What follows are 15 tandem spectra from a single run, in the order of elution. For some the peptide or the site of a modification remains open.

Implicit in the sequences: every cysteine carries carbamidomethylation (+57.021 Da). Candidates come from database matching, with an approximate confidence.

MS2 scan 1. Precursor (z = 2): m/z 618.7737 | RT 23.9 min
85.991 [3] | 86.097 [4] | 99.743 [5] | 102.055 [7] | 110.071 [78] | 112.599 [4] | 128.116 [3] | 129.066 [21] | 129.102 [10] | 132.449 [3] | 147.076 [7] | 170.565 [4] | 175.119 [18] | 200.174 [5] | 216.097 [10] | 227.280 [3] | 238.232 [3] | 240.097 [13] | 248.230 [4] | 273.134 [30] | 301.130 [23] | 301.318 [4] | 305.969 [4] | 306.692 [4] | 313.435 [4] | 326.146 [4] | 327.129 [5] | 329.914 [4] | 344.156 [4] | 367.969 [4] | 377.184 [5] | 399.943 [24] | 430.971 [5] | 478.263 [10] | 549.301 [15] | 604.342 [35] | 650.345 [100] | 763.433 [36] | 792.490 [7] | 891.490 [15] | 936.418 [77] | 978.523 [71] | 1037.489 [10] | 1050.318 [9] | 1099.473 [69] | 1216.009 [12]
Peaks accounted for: 175.119 [y1]; 604.342 [y6]; 936.418 [y9]; 1099.473 [y10]; 301.130 [b2]; 273.134 [a2]; 129.066 [internal GA]; 86.097 [imm. L/I]; 110.071 [imm. H]
Match: HYGCDISTGAR
Confidence in the match: fairly confident
Other contenders: none
Formula: C50H77N17O18S | Share of listed intensity explained: 44% | Neutral mass: 1235.533 Da | Order taken from the database: G3-D5, I6-A10
Looks chimeric with: EQSQLTATTTR, 2+, precursor 618.31. Ions: 478.263 [y4]; 549.301 [y5]; 650.345 [y6]; 763.433 [y7]; 891.490 [y8]; 978.523 [y9]

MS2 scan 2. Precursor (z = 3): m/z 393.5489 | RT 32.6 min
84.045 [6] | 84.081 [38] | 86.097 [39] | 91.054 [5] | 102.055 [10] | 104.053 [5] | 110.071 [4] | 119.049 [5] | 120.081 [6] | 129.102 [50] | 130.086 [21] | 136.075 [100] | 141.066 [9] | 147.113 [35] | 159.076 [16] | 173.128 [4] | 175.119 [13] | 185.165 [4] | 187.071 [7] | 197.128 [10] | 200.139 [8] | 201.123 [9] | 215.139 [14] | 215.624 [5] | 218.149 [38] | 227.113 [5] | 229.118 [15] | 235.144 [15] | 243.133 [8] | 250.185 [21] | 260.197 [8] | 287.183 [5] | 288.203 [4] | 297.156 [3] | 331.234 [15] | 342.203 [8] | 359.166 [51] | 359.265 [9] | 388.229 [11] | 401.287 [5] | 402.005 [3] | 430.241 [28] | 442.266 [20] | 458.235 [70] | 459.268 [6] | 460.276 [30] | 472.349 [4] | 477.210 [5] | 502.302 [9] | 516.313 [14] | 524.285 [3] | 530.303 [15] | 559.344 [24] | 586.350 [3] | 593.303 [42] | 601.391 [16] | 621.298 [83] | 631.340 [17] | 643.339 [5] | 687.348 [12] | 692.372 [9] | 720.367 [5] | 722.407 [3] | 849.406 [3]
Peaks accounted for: 175.119 [y1]; 388.229 [y3]; 459.268 [y4]; 530.303 [y5]; 502.302 [b4]; 720.367 [b6]; 84.081 [imm. K-NH3]; 86.097 [imm. L/I]; 104.053 [imm. M]; 136.075 [imm. Y]
Match: KYPLM[+15.9949]AAVNR
Confidence in the match: confident
Other contenders: none
Formula: C52H87N15O14S | Share of listed intensity explained: 22% | Neutral mass: 1177.625 Da | Order taken from the database: K1-L4, V8-N9
Looks chimeric with: SRDVYVEIAK, 3+, precursor 393.88. Ions: 147.113 [y1]; 218.149 [y2]; 331.234 [y3]; 359.166 [b3]; 458.235 [b4]; 460.276 [y4]; 559.344 [y5]; 621.298 [b5]; 722.407 [y6]; 849.406 [b7]

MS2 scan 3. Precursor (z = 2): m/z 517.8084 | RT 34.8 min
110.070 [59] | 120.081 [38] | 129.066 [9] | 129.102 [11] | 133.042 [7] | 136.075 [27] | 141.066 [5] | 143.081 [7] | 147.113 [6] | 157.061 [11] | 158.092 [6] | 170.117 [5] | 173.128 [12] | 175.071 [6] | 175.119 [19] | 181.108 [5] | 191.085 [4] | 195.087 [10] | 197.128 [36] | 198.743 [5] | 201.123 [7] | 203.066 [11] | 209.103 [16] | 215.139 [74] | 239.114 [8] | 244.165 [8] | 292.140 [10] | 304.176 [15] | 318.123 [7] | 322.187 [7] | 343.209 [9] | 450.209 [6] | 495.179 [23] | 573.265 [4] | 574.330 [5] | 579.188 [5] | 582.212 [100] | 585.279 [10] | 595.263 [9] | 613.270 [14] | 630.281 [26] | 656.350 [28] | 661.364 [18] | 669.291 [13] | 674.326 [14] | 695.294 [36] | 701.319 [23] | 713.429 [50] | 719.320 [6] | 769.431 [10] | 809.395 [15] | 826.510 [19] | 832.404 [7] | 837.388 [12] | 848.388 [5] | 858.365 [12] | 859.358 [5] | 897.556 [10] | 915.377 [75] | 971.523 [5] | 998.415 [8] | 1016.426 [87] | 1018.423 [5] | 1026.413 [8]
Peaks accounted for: 175.119 [y1]; 713.429 [y7]; 826.510 [y8]; 897.556 [y9]; 209.103 [b2]; 322.187 [b3]; 158.092 [y1-NH3]; 304.176 [b3-H2O]; 181.108 [a2]; 110.070 [imm. H]
Match: HAIPIIASGR
Confidence in the match: fairly confident
Other contenders: none
Formula: C46H79N15O12 | Share of listed intensity explained: 18% | Neutral mass: 1033.602 Da | Order taken from the database: P4-G9
Looks chimeric with: ELPGHTGYLSCCR, 3+, precursor 517.23. Ions: 495.179 [y3]; 582.212 [y4]; 695.294 [y5]; 858.365 [y6]; 915.377 [y7]; 1016.426 [y8]

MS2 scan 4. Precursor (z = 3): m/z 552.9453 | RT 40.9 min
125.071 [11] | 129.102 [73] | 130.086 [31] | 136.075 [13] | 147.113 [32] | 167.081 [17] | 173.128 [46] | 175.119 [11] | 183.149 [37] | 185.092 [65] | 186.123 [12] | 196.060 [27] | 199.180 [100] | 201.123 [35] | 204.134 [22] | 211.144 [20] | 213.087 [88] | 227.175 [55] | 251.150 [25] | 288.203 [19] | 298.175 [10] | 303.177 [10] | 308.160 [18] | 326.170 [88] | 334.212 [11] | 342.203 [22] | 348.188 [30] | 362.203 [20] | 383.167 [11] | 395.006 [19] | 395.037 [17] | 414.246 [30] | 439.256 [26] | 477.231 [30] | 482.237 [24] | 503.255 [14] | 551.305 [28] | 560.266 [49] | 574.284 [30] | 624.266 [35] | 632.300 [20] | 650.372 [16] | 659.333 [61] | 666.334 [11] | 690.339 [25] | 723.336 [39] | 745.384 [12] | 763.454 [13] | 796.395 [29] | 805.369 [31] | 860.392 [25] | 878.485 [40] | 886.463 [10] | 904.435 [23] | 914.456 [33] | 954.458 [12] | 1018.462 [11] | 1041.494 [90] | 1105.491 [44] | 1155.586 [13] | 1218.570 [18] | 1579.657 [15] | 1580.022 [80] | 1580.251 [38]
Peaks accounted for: 147.113 [y1]; 204.134 [y2]; 348.188 [y4]; 477.231 [y5]; 624.266 [y6]; 723.336 [y7]; 860.392 [y8]; 1018.462 [y10]; 1105.491 [y11]; 1218.570 [y12]; 666.334 [y13++]; 213.087 [b2]; 326.170 [b3]; 439.256 [b4]; 129.102 [y1-H2O]; 130.086 [y1-NH3]; 186.123 [y2-H2O]; 560.266 [y6-CH4SO]; 659.333 [y7-CH4SO]; 796.395 [y8-CH4SO]; 954.458 [y10-CH4SO]; 1041.494 [y11-CH4SO]; 308.160 [b3-H2O]; 185.092 [a2]; 298.175 [a3]; 383.167 [internal SGTH]
Match: DPILLSGTHVM[+15.9949]EGSGK
Confidence in the match: confident
Other contenders: none
Formula: C70H117N19O25S | Share of listed intensity explained: 49% | Neutral mass: 1655.814 Da | Order taken from the database: D1-P2, G7-T8, G13-S14

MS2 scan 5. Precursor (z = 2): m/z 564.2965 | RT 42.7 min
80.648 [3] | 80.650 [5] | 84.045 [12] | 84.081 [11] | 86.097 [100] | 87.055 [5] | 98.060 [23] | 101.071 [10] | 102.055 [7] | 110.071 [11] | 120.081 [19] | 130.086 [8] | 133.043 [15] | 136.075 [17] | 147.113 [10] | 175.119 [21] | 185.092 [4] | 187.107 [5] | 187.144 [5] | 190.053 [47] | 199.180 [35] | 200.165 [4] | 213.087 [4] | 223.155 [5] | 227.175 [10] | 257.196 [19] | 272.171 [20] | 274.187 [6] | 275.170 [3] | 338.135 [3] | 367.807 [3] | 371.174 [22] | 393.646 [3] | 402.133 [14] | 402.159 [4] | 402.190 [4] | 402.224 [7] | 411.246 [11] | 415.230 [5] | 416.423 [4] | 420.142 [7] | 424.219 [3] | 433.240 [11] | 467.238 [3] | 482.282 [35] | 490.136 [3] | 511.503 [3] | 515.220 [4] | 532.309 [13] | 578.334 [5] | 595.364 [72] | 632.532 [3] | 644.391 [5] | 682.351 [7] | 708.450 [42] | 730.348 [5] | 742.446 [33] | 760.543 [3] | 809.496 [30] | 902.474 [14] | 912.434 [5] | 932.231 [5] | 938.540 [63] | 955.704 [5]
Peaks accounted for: 175.119 [y1]; 274.187 [y2]; 411.246 [y3]; 482.282 [y4]; 595.364 [y5]; 708.450 [y6]; 809.496 [y7]; 938.540 [y8]; 190.053 [b1]; 420.142 [b3]; 578.334 [y5-NH3]; 402.133 [b3-H2O]; 515.220 [b4-H2O]; 84.045 [imm. E-H2O]; 86.097 [imm. L/I]; 102.055 [imm. E]; 110.071 [imm. H]
Match: [+42.0106]-M[+15.9949]ETIIAHVR
Confidence in the match: confident
Other contenders: none
Formula: C48H82N14O15S | Share of listed intensity explained: 54% | Neutral mass: 1126.578 Da | Order taken from the database: none
Looks chimeric with: LICPLVGTQK, 2+, precursor 564.83. Ions: 147.113 [y1]; 227.175 [b2]; 275.170 [y2]; 433.240 [y4]; 532.309 [y5]; 742.446 [y7]; 902.474 [y8]

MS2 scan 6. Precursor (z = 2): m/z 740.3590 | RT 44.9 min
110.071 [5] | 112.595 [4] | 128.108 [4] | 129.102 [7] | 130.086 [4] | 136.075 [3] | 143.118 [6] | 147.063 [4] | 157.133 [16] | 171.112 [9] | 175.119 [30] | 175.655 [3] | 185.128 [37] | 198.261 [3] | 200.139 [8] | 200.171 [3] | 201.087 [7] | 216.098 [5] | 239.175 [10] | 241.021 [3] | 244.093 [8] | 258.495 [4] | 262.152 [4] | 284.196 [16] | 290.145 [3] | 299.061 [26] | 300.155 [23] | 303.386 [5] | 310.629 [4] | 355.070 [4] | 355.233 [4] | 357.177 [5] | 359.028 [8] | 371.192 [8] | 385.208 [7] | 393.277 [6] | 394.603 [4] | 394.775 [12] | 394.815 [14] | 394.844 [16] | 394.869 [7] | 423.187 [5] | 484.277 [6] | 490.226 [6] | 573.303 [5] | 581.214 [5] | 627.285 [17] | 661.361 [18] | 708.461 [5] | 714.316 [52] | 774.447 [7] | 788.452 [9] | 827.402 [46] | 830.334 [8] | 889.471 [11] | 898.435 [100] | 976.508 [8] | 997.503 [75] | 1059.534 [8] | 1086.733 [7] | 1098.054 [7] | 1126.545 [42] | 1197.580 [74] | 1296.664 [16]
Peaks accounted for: 175.119 [y1]; 262.152 [y2]; 661.361 [y6]; 774.447 [y7]; 889.471 [y8]; 976.508 [y9]; 244.093 [b2]; 357.177 [b3]; 573.303 [y5-NH3]; 216.098 [a2]
Match: NELM[+15.9949]SDIATNISR
Confidence in the match: fairly confident
Other contenders: none
Formula: C59H102N18O24S | Share of listed intensity explained: 11% | Neutral mass: 1478.703 Da | Order taken from the database: N1-E2, A8-I11
Looks chimeric with: LAVAEVALSHAEDR, 2+, precursor 740.89. Ions: 185.128 [b2]; 284.196 [b3]; 290.145 [y2]; 355.233 [b4]; 484.277 [b5]; 490.226 [y4]; 627.285 [y5]; 714.316 [y6]; 827.402 [y7]; 898.435 [y8]; 997.503 [y9]; 1126.545 [y10]; 1197.580 [y11]

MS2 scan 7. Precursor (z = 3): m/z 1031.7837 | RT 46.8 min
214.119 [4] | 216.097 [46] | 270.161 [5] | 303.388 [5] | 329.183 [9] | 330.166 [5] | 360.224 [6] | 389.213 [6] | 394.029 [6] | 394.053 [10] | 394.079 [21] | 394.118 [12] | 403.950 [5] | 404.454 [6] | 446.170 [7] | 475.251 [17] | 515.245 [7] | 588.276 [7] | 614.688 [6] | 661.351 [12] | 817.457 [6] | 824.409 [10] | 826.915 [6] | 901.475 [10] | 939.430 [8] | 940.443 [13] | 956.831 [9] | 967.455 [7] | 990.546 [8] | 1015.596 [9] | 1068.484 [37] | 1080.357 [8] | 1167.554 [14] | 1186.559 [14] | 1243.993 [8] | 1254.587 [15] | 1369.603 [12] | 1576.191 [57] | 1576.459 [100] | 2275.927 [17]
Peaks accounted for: 360.224 [y3]; 475.251 [y4]; 661.351 [y6]; 824.409 [y7]; 939.430 [y8]; 1068.484 [y9]; 1167.554 [y10]; 1254.587 [y11]; 1369.603 [y12]; 216.097 [b2]; 329.183 [b3]; 940.443 [b9-H2O]; 330.166 [internal IES]; 515.245 [internal PSQTT]
Match: SQIESPSQTTDM[+15.9949]STTNDSVEDYSVDNVK
Confidence in the match: fairly confident
Other contenders: none
Formula: C124H197N33O57S | Share of listed intensity explained: 37% | Neutral mass: 3092.329 Da | Order taken from the database: S1-Q2, E4-N16, S23-V24, N26-K28

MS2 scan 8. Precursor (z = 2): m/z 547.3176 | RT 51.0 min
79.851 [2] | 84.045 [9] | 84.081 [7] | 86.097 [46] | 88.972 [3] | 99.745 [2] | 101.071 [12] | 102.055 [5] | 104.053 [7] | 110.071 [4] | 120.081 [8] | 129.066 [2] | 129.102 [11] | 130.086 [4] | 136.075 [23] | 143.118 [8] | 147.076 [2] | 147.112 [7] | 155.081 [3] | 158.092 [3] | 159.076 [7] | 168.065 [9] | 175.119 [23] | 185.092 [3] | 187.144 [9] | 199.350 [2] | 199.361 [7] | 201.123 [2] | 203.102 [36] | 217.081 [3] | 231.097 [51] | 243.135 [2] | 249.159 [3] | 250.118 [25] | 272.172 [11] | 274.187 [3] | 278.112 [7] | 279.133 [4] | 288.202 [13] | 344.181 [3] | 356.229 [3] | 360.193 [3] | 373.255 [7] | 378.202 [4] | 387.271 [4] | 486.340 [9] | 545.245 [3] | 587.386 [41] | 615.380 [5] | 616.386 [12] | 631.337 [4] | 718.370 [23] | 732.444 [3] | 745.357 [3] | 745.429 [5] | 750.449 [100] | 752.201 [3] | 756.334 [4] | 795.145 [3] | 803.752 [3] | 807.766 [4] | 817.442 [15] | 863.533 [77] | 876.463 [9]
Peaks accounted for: 175.119 [y1]; 274.187 [y2]; 373.255 [y3]; 486.340 [y4]; 587.386 [y5]; 750.449 [y6]; 863.533 [y7]; 231.097 [b2]; 344.181 [b3]; 158.092 [y1-NH3]; 356.229 [y3-NH3]; 732.444 [y6-H2O]; 203.102 [a2]; 243.135 [internal EI]; 360.193 [internal IYT-H2O]; 378.202 [internal IYT]; 84.045 [imm. E-H2O]; 86.097 [imm. L/I]; 102.055 [imm. E]; 136.075 [imm. Y]
Match: TEIYTIVVR
Confidence in the match: confident
Other contenders: none
Formula: C50H84N12O15 | Share of listed intensity explained: 61% | Neutral mass: 1092.621 Da | Order taken from the database: T1-E2

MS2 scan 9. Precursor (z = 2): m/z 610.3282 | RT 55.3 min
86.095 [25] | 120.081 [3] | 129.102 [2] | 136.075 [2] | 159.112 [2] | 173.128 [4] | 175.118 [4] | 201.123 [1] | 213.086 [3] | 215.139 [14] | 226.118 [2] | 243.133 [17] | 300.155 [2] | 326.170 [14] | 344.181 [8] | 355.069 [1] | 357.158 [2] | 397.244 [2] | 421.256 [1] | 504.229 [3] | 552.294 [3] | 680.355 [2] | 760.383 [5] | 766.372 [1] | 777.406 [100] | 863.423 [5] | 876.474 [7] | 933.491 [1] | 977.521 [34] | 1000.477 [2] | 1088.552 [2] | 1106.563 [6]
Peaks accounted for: 175.118 [y1]; 421.256 [y3]; 552.294 [y4]; 680.355 [y5]; 777.406 [y6]; 876.474 [y7]; 977.521 [y8]; 1106.563 [y9]; 243.133 [b2]; 344.181 [b3]; 760.383 [y6-NH3]; 1088.552 [y9-H2O]; 326.170 [b3-H2O]; 215.139 [a2]; 173.128 [internal TV-CO]; 201.123 [internal TV]; 226.118 [internal PQ]; 357.158 [internal PQM]; 504.229 [internal PQMF]; 86.095 [imm. L/I]; 120.081 [imm. F]
Match: IETVPQMFVR
Confidence in the match: confident
Other contenders: none
Formula: C55H90N14O15S | Share of listed intensity explained: 92% | Neutral mass: 1218.642 Da | Order taken from the database: F8-V9

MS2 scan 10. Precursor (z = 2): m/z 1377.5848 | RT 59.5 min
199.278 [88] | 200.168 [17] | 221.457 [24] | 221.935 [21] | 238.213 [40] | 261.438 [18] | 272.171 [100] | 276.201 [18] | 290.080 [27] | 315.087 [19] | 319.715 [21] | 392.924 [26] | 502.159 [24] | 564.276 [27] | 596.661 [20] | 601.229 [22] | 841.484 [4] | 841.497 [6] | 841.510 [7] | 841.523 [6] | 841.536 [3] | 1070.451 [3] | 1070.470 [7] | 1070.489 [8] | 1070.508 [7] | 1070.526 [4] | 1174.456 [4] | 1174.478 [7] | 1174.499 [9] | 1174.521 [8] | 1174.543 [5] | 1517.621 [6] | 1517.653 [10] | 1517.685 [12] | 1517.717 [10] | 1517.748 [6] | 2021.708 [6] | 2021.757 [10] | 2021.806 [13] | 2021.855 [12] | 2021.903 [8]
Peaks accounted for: 272.171 [y2]; 564.276 [y4]; 1174.521 [y9]; 1517.653 [y12]; 502.159 [b4-H2O]; 601.229 [b5-H2O]
Match: ETCEVIFDNETNQTYSCVYEPR
Confidence in the match: tentative
Other contenders: none
Neutral mass: 2753.155 Da

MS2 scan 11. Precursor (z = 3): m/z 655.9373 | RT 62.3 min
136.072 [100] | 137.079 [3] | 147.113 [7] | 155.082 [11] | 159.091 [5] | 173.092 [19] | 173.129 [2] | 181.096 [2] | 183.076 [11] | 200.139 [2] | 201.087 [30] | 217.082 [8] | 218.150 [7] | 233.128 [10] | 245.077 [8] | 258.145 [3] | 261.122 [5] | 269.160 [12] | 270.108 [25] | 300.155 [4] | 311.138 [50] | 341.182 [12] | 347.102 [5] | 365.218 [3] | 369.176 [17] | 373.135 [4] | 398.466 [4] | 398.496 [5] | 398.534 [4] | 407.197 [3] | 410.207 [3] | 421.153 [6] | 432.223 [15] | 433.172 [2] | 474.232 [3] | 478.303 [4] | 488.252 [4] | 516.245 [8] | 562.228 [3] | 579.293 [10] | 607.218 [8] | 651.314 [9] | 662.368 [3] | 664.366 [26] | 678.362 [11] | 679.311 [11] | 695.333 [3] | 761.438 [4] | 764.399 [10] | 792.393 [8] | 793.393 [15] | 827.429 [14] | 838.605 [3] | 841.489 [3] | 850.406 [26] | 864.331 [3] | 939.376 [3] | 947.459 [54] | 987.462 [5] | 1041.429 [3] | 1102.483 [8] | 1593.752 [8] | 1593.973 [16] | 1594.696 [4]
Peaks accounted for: 147.113 [y1]; 218.150 [y2]; 365.218 [y3]; 478.303 [y4]; 664.366 [y6]; 827.429 [y7]; 987.462 [y8]; 1102.483 [y9]; 245.077 [b2]; 373.135 [b3]; 200.139 [y2-H2O]; 217.082 [a2]
Match: DEQPYCADCYGELFAK
Confidence in the match: fairly confident
Other contenders: none
Formula: C85H120N20O30S2 | Share of listed intensity explained: 14% | Neutral mass: 1964.790 Da | Order taken from the database: D1-E2, P4-A7, G11-E12

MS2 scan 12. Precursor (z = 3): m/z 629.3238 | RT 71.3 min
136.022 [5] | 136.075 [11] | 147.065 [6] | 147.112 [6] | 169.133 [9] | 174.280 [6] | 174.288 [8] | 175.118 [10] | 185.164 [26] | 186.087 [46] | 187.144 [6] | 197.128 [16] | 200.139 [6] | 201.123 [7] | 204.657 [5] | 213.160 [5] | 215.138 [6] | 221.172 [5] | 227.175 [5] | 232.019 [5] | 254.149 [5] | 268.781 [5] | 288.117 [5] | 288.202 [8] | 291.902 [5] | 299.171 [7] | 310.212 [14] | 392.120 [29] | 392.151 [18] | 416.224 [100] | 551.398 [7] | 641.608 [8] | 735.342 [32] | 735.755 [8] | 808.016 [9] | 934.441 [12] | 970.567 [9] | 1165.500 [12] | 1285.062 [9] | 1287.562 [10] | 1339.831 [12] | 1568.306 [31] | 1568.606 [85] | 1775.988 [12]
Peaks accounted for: 175.118 [y1]; 416.224 [y4]; 735.342 [y7]; 934.441 [y9]; 1165.500 [y11]; 186.087 [b2]; 299.171 [b3]; 310.212 [internal IPV]
Match: ANIPVLLCAAQGFDPSGR
Confidence in the match: fairly confident
Other contenders: none
Formula: C82H132N24O25S | Share of listed intensity explained: 36% | Neutral mass: 1884.950 Da | Order taken from the database: A1-N2, P4-L7, C8-A9, A10-Q11, G12-D14, P15-G17

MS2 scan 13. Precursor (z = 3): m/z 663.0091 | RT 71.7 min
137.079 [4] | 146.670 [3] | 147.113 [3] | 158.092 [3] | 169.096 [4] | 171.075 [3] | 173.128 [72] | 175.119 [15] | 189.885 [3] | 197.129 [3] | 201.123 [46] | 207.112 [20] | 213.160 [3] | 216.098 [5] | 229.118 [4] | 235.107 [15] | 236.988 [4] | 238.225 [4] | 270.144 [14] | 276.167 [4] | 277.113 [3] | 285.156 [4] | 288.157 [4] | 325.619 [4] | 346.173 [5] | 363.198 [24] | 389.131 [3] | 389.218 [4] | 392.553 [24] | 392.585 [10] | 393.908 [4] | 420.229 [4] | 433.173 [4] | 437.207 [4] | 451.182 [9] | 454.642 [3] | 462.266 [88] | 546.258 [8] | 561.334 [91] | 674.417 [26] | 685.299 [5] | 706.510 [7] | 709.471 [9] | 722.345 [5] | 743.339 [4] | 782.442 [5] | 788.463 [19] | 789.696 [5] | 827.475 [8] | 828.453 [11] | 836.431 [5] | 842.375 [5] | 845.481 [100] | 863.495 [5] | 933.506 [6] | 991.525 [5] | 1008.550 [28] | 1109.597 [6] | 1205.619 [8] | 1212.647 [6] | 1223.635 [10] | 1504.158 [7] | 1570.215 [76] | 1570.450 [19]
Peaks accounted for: 175.119 [y1]; 276.167 [y2]; 363.198 [y3]; 462.266 [y4]; 561.334 [y5]; 674.417 [y6]; 788.463 [y7]; 845.481 [y8]; 1008.550 [y9]; 1109.597 [y10]; 1223.635 [y11]; 201.123 [b2]; 288.157 [b3]; 158.092 [y1-NH3]; 346.173 [y3-NH3]; 827.475 [y8-H2O]; 828.453 [y8-NH3]; 991.525 [y9-NH3]; 1205.619 [y11-H2O]; 270.144 [b3-H2O]; 173.128 [a2]; 207.112 [internal SF-CO]; 213.160 [internal LV]; 216.098 [internal NT]; 229.118 [internal DL]; 235.107 [internal SF]; 285.156 [internal GNL]; 451.182 [internal SFTD]
Match: SLSFTDLNTYGNLVVSTR
Confidence in the match: confident
Other contenders: none
Formula: C87H139N23O30 | Share of listed intensity explained: 70% | Neutral mass: 1986.005 Da | Order taken from the database: S1-L2, F4-L7

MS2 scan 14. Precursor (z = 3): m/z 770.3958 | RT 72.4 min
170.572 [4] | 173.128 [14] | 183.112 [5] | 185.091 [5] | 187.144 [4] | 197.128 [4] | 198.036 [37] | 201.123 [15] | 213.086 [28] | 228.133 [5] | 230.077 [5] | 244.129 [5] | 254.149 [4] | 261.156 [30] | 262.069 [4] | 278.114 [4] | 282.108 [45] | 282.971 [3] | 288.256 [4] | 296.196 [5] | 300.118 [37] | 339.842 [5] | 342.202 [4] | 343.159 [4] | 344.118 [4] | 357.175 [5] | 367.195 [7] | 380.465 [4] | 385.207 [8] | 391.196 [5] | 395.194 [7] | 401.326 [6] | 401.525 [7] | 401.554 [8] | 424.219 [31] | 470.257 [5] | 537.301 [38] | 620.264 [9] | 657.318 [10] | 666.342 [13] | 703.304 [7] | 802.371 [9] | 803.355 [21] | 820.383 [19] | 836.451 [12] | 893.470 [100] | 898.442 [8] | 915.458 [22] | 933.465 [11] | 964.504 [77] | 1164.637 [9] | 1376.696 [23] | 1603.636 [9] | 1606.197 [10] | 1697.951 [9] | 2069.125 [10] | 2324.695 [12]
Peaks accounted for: 261.156 [y2]; 424.219 [y3]; 537.301 [y4]; 666.342 [y5]; 836.451 [y7]; 893.470 [y8]; 964.504 [y9]; 1164.637 [y11]; 1376.696 [y13]; 201.123 [b2]; 657.318 [b6]; 820.383 [b7]; 933.465 [b8]; 244.129 [y2-NH3]; 183.112 [b2-H2O]; 296.196 [b3-H2O]; 802.371 [b7-H2O]; 803.355 [b7-NH3]; 915.458 [b8-H2O]; 173.128 [a2]; 185.091 [internal PD-CO]; 213.086 [internal PD]; 228.133 [internal GGI]; 230.077 [internal DN]; 278.114 [internal NY]; 282.108 [internal PDS-H2O]; 300.118 [internal PDS]; 343.159 [internal IDN]; 344.118 [internal DNN]; 357.175 [internal GGIE]; 391.196 [internal NYL]
Match: VTIDNNYLPDSLAGGIELYNK
Confidence in the match: confident
Other contenders: none
Formula: C103H161N25O35 | Share of listed intensity explained: 76% | Neutral mass: 2308.166 Da | Order taken from the database: V1-T2, I3-N6, P9-D10, S11-L12, G15-I16, N20-K21

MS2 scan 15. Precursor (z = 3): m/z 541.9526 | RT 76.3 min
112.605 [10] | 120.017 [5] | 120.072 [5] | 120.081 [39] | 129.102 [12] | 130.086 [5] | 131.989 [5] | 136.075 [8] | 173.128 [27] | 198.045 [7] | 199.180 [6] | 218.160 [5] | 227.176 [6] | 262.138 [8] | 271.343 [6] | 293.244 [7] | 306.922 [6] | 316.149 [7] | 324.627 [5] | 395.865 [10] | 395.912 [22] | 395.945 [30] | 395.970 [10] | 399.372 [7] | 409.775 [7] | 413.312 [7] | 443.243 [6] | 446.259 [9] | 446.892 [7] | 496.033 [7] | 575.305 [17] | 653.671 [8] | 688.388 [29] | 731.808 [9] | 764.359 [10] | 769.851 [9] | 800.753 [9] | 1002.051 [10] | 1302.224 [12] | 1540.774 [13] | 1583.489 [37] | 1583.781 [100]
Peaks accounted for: 262.138 [y2]; 446.259 [y4]; 575.305 [y5]; 688.388 [y6]; 129.102 [y1-H2O]; 130.086 [y1-NH3]; 443.243 [y8-NH3++]; 173.128 [a2]; 316.149 [internal VTD]; 120.081 [imm. F]
Match: TVTDTGFTLLEALDK
Confidence in the match: fairly confident
Other contenders: none
Formula: C72H118N16O26 | Share of listed intensity explained: 28% | Neutral mass: 1622.836 Da | Order taken from the database: T1-L9, A12-L13, D14-K15

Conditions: The sample derives from Schistosoma mansoni. Dissected worm fragments were sonicated, denatured with RapiGest, reduced, alkylated and trypsin-digested; 700 ng of peptides per run were separated over a 90 min gradient on a Q Exactive HF in positive mode with Top16 DDA. Sample details: material: esophageal fragment of adult worm; time: adult, 45 days after mouse infection. Digestion was done with trypsin. The data come from Q Exactive HF.